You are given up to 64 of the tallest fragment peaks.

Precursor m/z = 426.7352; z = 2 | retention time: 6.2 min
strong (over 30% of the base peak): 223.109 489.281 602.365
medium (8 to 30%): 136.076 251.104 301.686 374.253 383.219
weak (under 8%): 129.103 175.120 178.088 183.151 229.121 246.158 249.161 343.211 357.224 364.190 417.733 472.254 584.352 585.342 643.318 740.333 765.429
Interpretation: SYIDKAR
Confidence: firm, 99%
Molecular formula: C37H61N11O12 | Calculated mass: 851.4501 Da | Explained intensity: 96% | Cleavages seen: 6 of 6 | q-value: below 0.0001 | Source protein: Control of competence regulator ComK, YlbF/YmcA (DEACI_0144, A0A8S0W1L7) | Location: 2-8 | Taxon: Acididesulfobacillus acetoxydans | Observed mass: 851.456 Da | Residues whose order the peaks leave open: none
Matched peaks: 175.120 is y1; 246.158 is y2; 374.253 is y3; 489.281 is y4; 602.365 is y5; 301.686 is y5²⁺; 765.429 is y6; 383.219 is y6²⁺; 251.104 is b2; 364.190 is b3; 357.224 is y3-NH3; 472.254 is y4-NH3; 584.352 is y5-H2O; 585.342 is y5-NH3; 223.109 is a2; 417.733 is prec-H2O²⁺; 229.121 is internal-ID; 136.076 is Imm-Y

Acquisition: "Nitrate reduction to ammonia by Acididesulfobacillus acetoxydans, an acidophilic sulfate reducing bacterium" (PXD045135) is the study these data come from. Source species: Acididesulfobacillus acetoxydans. Recorded for this sample: strain: DSM 29876; material: cells; medium: anoxic basal medium with glycerol and yeast extract; time: mid-exponential phase; treatment: sulfate as electron acceptor (20 mM sulfate). Protease used: trypsin. MS2 spectra: HCD, acquired on Orbitrap Exploris 480.